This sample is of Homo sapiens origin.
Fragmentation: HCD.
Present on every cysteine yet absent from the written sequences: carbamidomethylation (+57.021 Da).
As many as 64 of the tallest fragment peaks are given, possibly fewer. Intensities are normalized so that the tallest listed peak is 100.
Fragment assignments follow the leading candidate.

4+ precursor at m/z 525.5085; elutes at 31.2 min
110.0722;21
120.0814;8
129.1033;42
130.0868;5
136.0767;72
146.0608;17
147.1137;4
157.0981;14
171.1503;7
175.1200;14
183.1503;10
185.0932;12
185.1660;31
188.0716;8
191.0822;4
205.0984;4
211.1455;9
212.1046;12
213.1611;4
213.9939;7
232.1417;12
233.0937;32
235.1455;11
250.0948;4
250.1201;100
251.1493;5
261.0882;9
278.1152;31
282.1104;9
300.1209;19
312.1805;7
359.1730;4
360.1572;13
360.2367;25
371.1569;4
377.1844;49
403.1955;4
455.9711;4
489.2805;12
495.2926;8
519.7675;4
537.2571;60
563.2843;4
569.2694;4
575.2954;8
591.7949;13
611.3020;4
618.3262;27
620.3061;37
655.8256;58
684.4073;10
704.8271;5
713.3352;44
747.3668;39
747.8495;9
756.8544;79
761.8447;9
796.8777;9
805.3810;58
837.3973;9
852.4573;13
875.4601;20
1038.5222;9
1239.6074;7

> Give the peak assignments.
489.2805: y4, 618.3262: y5, 747.3668: y6, 875.4601: y7, 1038.5222: y8, 519.7675: y8²⁺, 563.2843: y9²⁺, 591.7949: y10²⁺, 1239.6074: y11, 620.3061: y11²⁺, 655.8256: y12²⁺, 713.3352: y13²⁺, 756.8544: y14²⁺, 805.3810: y15²⁺, 537.2571: y15³⁺, 278.1152: b2, 377.1844: b3, 611.3020: y11-H2O²⁺, 704.8271: y13-NH3²⁺, 747.8495: y14-H2O²⁺, 261.0882: b2-NH3, 359.1730: b3-H2O, 360.1572: b3-NH3, 796.8777: b15-H2O²⁺, 250.1201: a2, 157.0981: PS-CO internal, 183.1503: LP-CO internal, 185.0932: PS internal, 185.1660: VL-CO internal, 211.1455: LP internal, 213.1611: VL internal, 282.1104: PSD-H2O internal, 300.1209: PSD internal, 136.0767: imm Y

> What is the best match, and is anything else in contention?
1) NYVLPSDAGGSYKEEEKNV (99%)

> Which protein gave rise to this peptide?
Zinc finger and BTB domain-containing protein 39 (ZBTB39, O15060), residues 171 to 189.

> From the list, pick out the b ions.
b2 and b3.

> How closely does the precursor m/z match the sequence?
+9.2 ppm, based on a calculated m/z of 525.5036.